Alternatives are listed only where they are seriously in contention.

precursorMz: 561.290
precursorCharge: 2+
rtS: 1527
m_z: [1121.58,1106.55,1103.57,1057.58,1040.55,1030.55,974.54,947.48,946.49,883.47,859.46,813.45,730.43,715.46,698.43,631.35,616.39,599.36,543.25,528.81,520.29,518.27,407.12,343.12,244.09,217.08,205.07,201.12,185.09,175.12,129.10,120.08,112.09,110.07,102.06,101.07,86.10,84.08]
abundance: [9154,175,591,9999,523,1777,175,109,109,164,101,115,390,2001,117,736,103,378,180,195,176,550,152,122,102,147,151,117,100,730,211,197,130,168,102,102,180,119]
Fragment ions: 175.12 (y1 +R), 616.39 (y5), 715.46 (y6 +V), 974.54 (y9 +GSD), 205.07 (b2 +M[Oxidation]G), 407.12 (b4 +SD), 599.36 (y5-NH3), 698.43 (y6-NH3), 813.45 (y7-NH3), 883.47 (b9-CH4SO), 1121.58 (precursor), 112.09 (Imm-R-NH3)
Top hit: M[Oxidation]GSDVSVVRR
Confidence: 90%
Modified residues: oxidation on M1
Formula: C44H80N16O16S
Matched intensity: 44%
Cleavages seen: 5 of 9
Precursor neutral mass: 1120.565 Da
Residues the ladder does not order: S3-D4, S6-R9

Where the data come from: The sample comes from Homo sapiens. The sample: extract: MHC class I immunoprecipitated peptides. No protease was added before measurement. MS/MS acquired on orbitrap.